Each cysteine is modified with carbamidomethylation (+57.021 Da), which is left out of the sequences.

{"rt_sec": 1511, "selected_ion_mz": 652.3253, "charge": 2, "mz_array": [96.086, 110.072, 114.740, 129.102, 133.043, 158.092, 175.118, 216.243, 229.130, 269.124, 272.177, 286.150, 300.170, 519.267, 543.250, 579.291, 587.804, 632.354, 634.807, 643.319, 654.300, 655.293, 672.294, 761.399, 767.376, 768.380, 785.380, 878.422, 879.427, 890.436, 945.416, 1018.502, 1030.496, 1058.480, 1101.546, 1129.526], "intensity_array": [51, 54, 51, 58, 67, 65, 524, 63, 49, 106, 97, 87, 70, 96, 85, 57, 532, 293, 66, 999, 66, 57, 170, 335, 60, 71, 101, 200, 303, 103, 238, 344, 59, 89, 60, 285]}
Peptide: Q[Deamidated]RQEELCLAR (prob. 0.99)
Modifications: deamidation on Q1
Chemical formula: C52H90N18O19S
Precursor neutral mass: 1302.636 Da
Residues whose order the peaks leave open: none
Peak assignments: 133.043 imm C(cam), 158.092 y1-NH3+, 175.118 y1+, 229.130 y2-NH3+, 269.124 b2-NH3+, 286.150 b2+, 519.267 y4+, 543.250 b4+, 579.291 y9-NH3++, 587.804 y9++, 632.354 y5+, 643.319 precursor-H2O++, 672.294 b5+, 761.399 y6+, 767.376 b6-H2O+, 785.380 b6+, 890.436 y7+, 945.416 b7+, 1018.502 y8+, 1030.496 a8+, 1058.480 b8+, 1129.526 b9+

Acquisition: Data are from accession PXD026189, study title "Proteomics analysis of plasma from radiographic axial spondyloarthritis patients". The origin of the sample is Homo sapiens. Plasma proteomics of biologic-naive axial spondyloarthritis patients before and during treatment with the TNF inhibitor adalimumab, sampled at baseline, day 3-5, week 2 and week 14. Patients were classified as responders or non-responders by ASAS20 at week 14 to find markers of treatment effect and response. The sample: material: depleted plasma; treatment: adalimumab; clinical group: axial spondyloarthritis, non-responder. Protease used: trypsin. Instrument used: Q Exactive HF.